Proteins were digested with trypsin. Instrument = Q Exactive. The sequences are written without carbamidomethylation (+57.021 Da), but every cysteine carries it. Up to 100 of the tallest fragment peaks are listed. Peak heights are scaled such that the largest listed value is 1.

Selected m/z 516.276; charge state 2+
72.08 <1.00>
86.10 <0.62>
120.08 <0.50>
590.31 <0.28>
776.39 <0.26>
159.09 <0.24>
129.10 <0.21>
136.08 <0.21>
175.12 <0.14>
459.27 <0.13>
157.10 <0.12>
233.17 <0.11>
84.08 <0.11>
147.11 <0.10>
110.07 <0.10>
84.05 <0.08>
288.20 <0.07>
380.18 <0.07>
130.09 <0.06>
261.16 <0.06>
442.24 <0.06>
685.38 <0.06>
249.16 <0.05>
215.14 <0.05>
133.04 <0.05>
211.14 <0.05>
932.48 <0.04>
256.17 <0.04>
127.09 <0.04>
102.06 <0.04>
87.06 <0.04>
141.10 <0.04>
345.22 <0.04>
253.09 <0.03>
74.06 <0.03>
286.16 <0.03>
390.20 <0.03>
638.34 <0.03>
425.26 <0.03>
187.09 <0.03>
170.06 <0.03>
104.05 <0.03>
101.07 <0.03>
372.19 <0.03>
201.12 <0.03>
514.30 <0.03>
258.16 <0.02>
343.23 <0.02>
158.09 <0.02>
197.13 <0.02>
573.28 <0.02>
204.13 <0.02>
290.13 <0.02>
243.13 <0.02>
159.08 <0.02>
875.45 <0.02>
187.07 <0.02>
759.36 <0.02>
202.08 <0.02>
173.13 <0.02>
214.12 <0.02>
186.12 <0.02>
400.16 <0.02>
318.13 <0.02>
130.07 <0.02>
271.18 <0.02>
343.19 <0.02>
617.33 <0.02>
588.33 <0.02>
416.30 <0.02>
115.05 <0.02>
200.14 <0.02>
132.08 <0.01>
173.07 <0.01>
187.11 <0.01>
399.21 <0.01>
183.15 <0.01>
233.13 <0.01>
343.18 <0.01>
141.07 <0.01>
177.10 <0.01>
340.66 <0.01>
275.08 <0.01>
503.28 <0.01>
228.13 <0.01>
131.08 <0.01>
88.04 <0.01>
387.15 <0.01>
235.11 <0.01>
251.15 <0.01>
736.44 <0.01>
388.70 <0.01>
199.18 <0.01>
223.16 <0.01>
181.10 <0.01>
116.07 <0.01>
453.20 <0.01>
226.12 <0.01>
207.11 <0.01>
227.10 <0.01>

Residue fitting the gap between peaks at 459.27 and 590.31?
A residue mass of 131.04, that of methionine (M), matches the observed gap of 131.04.

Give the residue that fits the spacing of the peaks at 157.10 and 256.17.
For a gap of 99.07, the match is valine (V), with residue mass 99.07.

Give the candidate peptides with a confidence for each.
VGVWMNGLR
How sure: almost certain, 99%

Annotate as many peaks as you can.
175.12 y1+ +R | 288.20 y2+ +L | 345.22 y3+ +G | 459.27 y4+ +N | 590.31 y5+ +M | 776.39 y6+ +W | 388.70 y6++ | 875.45 y7+ +V | 932.48 y8+ +G | 157.10 b2+ +VG | 256.17 b3+ +V | 442.24 b4+ +W | 573.28 b5+ +M | 158.09 y1-NH3+ | 271.18 y2-NH3+ | 759.36 y6-NH3+ | 380.18 y6-NH3++ | 129.10 a2+ | 258.16 internal VW-CO | 286.16 internal VW | 290.13 internal WM-CO | 318.13 internal WM | 343.18 internal GVW | 72.08 immonium V | 86.10 immonium L/I | 87.06 immonium N | 104.05 immonium M | 159.09 immonium W

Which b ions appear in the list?
b2, b3, b4 and b5.

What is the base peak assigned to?
m/z 72.08 is assigned as immonium V, that is, the immonium ion of valine.